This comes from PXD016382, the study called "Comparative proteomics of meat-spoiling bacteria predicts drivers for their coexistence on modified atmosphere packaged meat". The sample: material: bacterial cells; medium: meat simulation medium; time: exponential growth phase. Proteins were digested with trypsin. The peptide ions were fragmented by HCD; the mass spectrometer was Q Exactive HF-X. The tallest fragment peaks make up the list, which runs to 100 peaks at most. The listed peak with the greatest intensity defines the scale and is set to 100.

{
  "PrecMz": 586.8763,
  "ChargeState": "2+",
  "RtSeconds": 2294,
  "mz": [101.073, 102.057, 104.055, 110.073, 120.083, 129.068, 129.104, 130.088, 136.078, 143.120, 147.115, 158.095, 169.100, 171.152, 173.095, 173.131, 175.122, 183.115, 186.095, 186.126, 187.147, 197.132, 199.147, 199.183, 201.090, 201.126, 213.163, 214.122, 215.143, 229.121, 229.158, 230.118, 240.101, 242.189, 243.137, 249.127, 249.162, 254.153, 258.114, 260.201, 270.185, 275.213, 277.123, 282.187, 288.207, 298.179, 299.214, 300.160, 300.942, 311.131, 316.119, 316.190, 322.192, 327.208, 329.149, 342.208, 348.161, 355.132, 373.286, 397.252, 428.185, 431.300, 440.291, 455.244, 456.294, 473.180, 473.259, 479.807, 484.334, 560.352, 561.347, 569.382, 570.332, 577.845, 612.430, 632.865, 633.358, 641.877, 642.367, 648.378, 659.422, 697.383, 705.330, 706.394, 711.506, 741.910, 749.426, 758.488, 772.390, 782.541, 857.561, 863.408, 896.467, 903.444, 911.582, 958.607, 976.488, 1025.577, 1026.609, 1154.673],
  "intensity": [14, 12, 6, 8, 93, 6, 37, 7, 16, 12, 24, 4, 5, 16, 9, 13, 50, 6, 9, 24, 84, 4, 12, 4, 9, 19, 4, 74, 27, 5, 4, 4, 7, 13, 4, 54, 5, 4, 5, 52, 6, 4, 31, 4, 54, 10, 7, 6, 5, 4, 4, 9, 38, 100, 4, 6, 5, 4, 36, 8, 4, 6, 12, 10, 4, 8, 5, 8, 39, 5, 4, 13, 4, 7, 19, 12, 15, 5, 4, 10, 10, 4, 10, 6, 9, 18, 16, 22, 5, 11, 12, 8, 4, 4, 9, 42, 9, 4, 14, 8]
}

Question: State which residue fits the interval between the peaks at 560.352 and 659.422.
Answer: gap=99.070; residue=valine (V); residue mass=99.068

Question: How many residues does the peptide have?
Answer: 11 residues long.

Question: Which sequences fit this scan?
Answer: TITVVVEGVKK
Estimated confidence: confident, 99%

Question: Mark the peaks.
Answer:
102.06: immonium E
129.10: y1-H2O
130.09: y1-NH3
147.12: y1
187.15: a2
197.13: b2-H2O
215.14: b2
275.21: y2
298.18: b3-H2O
316.19: b3
397.25: b4-H2O
431.30: y4
479.81: y9++
560.35: y5
659.42: y6
758.49: y7
857.56: y8
958.61: y9
Probably mixed in: FEAEQQDEAVKPLVR [z=3] - y1 175.12, b2 277.12, b3 348.16, y4 484.33, y5 612.43, y7 782.54, y8 911.58, y9 1026.61, y10 1154.67